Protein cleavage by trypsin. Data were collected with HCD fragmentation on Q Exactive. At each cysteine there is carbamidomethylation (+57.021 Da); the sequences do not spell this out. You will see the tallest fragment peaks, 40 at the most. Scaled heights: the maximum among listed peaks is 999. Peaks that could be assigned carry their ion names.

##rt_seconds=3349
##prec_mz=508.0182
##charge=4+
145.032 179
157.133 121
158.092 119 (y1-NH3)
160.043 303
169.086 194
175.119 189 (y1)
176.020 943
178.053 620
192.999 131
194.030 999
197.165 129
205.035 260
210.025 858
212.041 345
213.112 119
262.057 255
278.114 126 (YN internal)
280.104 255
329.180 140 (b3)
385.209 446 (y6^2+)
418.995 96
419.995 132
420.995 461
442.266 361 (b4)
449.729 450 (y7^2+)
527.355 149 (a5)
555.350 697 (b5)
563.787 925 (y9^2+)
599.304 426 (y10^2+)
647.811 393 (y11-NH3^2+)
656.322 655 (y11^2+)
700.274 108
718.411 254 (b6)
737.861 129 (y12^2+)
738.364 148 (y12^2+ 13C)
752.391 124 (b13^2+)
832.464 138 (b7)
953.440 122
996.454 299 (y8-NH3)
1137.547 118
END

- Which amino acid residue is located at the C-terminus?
  Arginine, written R.

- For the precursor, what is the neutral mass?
  2028.044 Da, the result of (m/z minus 1.00728) times 4.

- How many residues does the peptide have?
  A total of 17 residues.

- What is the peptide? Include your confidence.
  KAELLYNAIDESRGFFR
Confidence: 99%
Competing matches: none found